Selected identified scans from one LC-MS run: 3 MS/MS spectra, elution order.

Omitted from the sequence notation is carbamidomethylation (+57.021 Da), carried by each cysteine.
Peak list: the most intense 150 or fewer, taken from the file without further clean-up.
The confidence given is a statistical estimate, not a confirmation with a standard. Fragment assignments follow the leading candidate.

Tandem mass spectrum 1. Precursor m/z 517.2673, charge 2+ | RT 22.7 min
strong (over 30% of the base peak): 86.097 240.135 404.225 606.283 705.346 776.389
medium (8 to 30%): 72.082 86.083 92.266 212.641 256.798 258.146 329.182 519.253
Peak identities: y4 (404.225); y5 +D (519.253); y6 +S (606.283); y7 +V (705.346); y8 +A (776.389); b3 +GSI (258.146); b4 +A (329.182); b3-H2O (240.135); Imm-V (72.082); Imm-L/I (86.097)
Leading candidate: GSIAVSDGATR [very high, 99%]
Modifications: none
Cleavages seen: 5 of 10

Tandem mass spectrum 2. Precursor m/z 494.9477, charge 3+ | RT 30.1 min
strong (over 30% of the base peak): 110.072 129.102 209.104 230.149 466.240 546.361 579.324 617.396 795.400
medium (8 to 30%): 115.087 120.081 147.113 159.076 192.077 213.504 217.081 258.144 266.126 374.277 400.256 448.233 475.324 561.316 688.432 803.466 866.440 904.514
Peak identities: y1 +K (147.113); y3 +KV (374.277); y4 +T (475.324); y5 +A (546.361); y6 +A (617.396); y7 +A (688.432); y8 +D (803.466); y9 +T (904.514); b2 +AH (209.104); b3 +G (266.126); b5 +VT (466.240); b6 +L (579.324); b8 +TD (795.400); b9 +A (866.440); y1-H2O (129.102); b5-H2O (448.233); b6-H2O (561.316); internal TD (217.081); internal TK (230.149); internal GVT (258.144); internal ATKV (400.256); Imm-H (110.072)
Leading candidate: AHGVTLTDAAATKVK [very high, 99%]
Modifications: none
Cleavages seen: 11 of 14

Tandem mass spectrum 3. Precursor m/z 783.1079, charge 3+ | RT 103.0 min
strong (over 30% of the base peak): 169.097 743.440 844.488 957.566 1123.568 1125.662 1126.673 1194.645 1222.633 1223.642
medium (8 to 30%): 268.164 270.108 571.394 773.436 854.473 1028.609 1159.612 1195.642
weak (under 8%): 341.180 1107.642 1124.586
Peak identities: y5 (571.394); y7 +GD (743.440); y8 +T (844.488); y9 +L (957.566); y10 +A (1028.609); y11 +P (1125.662); b8 (854.473); b11 +PDG (1123.568); b12 +V (1222.633); y11-H2O (1107.642); a12 (1194.645); internal PA (169.097); internal VPA (268.164); internal PDG (270.108); y11 iso1 (1126.673); a12 iso1 (1195.642); b12 iso1 (1223.642)
Leading candidate: TTPVRDALPDGVPALTGDVLAIR [high, 90%]
Modifications: none
Cleavages seen: 8 of 22

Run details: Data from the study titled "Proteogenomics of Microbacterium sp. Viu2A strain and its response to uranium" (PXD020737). The specimen is from Microbacterium sp. Sample details: strain: Viu2A. The enzyme used for digestion was trypsin. Instrument used: Q Exactive HF.